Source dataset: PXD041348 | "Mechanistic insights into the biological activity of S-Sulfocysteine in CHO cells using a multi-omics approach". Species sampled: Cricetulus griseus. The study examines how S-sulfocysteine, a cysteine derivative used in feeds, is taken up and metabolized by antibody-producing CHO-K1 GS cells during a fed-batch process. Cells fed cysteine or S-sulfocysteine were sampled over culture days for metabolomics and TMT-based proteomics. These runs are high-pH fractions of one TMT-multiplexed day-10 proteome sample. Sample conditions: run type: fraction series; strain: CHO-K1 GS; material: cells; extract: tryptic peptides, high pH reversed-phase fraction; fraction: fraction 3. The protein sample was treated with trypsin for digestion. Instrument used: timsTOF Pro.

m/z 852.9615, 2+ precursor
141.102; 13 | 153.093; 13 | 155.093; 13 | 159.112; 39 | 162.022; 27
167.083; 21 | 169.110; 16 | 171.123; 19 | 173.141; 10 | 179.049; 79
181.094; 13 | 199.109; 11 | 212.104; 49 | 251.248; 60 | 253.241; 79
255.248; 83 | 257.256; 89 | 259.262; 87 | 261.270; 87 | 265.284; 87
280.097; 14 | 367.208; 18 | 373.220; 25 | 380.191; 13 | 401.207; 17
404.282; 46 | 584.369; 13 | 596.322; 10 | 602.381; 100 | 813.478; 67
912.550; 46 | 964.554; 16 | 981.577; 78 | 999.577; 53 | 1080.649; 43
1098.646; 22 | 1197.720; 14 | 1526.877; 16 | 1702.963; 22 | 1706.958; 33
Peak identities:
179.05,y1 +C(+57.02)
280.10,y2 +T
404.28,b1 +(+304.21)-V
602.38,b3 +PT
813.48,b5 +PN
912.55,b6 +V
999.58,b7 +S
1098.65,b8 +V
1197.72,b9 +V
1526.88,b12 +DLT
584.37,b3-H2O
981.58,b7-H2O
1080.65,b8-H2O
Match: (+304.21)-VPTPNVSVVDLTC(+57.02) (0.99)
Modifications: a TMTpro tag on the N-terminus and carbamidomethylation on C13
Molecular formula: C68[13C]7H126N16[15N]2O24S
Theoretical neutral mass: 1703.9089 Da
Mass error: -0.2 ppm
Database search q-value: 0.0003
Neutral mass: 1703.908 Da
Termini: one end was not made by the enzyme